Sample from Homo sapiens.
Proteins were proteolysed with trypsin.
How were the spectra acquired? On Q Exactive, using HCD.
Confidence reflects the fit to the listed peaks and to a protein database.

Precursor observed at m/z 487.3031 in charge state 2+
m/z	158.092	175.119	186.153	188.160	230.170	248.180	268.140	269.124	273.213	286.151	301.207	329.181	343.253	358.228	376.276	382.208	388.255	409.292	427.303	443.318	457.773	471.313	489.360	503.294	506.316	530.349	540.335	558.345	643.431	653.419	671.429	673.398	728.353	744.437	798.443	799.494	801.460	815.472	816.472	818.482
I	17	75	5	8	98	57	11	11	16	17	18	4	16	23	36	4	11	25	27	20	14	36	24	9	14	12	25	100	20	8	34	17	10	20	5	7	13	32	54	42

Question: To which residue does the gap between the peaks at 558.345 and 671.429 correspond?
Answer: Delta = 113.084; match: leucine or isoleucine (L/I) (residue mass 113.084).

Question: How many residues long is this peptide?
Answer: Length: 7 residues.

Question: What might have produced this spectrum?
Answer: (tmt)-AGLSLQR
Confidence: firm, 98%
Runners-up: none

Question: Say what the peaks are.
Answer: y1 (175.119) | y4 (503.294) | y6 (673.398) | b1 (301.207) | b2 (358.228) | b3 (471.313) | b4 (558.345) | b5 (671.429) | b6 (799.494) | y1-17 (158.092) | y2-17 (286.151) | b4-18 (540.335) | b5-18 (653.419) | a1 (273.213) | a3 (443.318) | a4 (530.349) | a5 (643.431) | int. SLQ (329.181) | intact tag (230.170)

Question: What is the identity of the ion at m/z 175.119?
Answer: m/z 175.119 is y1: the last residue (R), charge 1+.